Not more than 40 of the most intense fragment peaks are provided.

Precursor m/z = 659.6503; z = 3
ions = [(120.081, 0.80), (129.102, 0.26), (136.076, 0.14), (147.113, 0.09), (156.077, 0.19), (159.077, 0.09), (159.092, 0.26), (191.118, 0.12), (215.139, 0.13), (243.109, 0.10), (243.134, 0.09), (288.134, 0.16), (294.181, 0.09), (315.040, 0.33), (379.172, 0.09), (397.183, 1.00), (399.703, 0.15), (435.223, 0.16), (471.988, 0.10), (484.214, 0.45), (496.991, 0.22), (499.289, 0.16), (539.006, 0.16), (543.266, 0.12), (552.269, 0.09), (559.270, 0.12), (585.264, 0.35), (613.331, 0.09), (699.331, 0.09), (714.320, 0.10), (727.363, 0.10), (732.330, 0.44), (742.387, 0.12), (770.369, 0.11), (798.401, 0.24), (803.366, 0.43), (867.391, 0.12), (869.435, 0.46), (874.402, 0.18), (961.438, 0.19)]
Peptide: VSKEDPAAAFSAAFTSPGSH
Confidence: confident
PTMs: none
Theoretical neutral mass: 1975.9276 Da
Mass error: +0.8 ppm
Bond coverage: 13 of 19
Protein: Vasculin-like protein 1 (GPBP1L1, Q9HC44)
Species: Homo sapiens
Order not shown by the fragments: V1-D5, P6-A7, P17-G18
Interpreted peaks: imm(F) (120.081), y1 (156.077), SA internal (159.077), y2 (243.109), y4-H2O (379.172), y4 (397.183), b8^2 (399.703), b9^2 (435.223), y5 (484.214), b11-H2O^2 (543.266), b11^2 (552.269), b5 (559.270), y6 (585.264), y7-H2O (714.320), b7 (727.363), y7 (732.330), b8 (798.401), y8 (803.366), b9 (869.435), y9 (874.402), y10 (961.438)

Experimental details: The sample is from Homo sapiens. Acquired with HCD fragmentation.